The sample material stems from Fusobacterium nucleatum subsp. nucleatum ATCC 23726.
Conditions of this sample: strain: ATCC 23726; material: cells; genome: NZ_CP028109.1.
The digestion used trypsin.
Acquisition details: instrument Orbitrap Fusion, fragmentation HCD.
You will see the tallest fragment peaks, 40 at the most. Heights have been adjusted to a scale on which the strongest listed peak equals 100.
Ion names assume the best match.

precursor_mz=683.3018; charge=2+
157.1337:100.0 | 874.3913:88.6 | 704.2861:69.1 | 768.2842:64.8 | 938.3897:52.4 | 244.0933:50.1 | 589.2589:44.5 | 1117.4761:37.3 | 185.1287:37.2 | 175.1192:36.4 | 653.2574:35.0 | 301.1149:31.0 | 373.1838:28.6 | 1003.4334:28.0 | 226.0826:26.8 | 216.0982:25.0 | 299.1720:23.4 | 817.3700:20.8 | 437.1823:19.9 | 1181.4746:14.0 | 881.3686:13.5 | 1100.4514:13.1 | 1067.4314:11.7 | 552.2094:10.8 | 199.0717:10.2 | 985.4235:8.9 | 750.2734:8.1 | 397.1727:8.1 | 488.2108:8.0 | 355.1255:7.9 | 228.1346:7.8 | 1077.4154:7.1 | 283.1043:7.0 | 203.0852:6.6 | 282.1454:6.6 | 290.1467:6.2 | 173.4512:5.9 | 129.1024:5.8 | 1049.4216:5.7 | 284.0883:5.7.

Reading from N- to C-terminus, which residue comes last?
R (arginine).

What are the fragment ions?
m/z 175.1192: y1
m/z 290.1467: y2
m/z 437.1823: y3
m/z 552.2094: y4
m/z 653.2574: y5
m/z 768.2842: y6
m/z 881.3686: y7
m/z 938.3897: y8
m/z 1067.4314: y9
m/z 1181.4746: y10
m/z 185.1287: b2
m/z 299.1720: b3
m/z 373.1838: y3-CH4SO
m/z 488.2108: y4-CH4SO
m/z 589.2589: y5-CH4SO
m/z 704.2861: y6-CH4SO
m/z 750.2734: y6-H2O
m/z 817.3700: y7-CH4SO
m/z 874.3913: y8-CH4SO
m/z 1003.4334: y9-CH4SO
m/z 1049.4216: y9-H2O
m/z 1117.4761: y10-CH4SO
m/z 282.1454: b3-NH3
m/z 157.1337: a2
m/z 216.0982: internal-NE-CO
m/z 226.0826: internal-NE-H2O
m/z 228.1346: internal-IN
m/z 244.0933: internal-NE
m/z 283.1043: internal-NEG-H2O
m/z 301.1149: internal-NEG

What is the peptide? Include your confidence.
AINEGIDTDM(ox)DR - 0.99

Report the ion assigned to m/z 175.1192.
The peak at m/z 175.1192 comes from y1, that is, the last residue (R), charge 1+.

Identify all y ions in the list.
y1, y2, y3, y4, y5, y6, y7, y8, y9 and y10.

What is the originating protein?
Enoyl-CoA hydratase/isomerase family protein (crt, D5RAC1), residues 210 to 221.

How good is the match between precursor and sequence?
From the calculated m/z, 683.3012, an error of +0.9 ppm follows.